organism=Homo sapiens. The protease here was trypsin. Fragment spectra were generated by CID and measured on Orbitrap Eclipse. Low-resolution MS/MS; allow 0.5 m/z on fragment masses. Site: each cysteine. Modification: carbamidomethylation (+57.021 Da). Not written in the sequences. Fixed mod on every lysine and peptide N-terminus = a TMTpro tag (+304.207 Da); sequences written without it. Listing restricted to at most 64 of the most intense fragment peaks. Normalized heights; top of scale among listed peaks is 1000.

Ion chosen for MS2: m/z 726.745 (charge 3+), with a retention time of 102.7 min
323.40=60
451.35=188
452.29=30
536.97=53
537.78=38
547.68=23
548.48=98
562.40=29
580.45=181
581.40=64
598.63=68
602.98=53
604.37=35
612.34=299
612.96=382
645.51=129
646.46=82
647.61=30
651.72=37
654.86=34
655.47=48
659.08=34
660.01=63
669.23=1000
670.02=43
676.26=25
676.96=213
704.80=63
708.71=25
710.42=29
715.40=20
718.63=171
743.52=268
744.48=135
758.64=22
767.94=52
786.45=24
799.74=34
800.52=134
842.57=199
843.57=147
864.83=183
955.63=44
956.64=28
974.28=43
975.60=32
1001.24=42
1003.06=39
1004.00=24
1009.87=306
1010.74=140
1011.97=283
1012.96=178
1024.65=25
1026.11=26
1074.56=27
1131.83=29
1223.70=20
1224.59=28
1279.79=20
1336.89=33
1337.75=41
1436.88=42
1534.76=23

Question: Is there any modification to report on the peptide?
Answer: No, none to report.

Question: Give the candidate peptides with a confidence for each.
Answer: RFQIMNEIVYEK
Assignment confidence: 0.99

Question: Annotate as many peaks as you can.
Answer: 669.23 = b8(2+), 612.34 = b7(2+), 743.52 = y3, 842.57 = y4, 451.35 = y1, 864.83 = b11(2+), 580.45 = y2, 718.63 = b9(2+), 744.48 = y3+i, 581.40 = y2+i, 955.63 = y5, 1336.89 = b8, 452.29 = y1+i, 562.40 = y2-H2O, 956.64 = y5+i, 1223.70 = b7

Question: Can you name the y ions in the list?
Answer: y1, y2, y3, y4 and y5.

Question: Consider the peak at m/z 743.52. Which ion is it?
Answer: The ion y3 gives the peak at m/z 743.52; it corresponds to the last 3 residues (YEK), charge 1+.

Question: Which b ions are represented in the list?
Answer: b7, b8, b9 and b11.

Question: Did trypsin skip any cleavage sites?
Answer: 1, C-terminal to R1.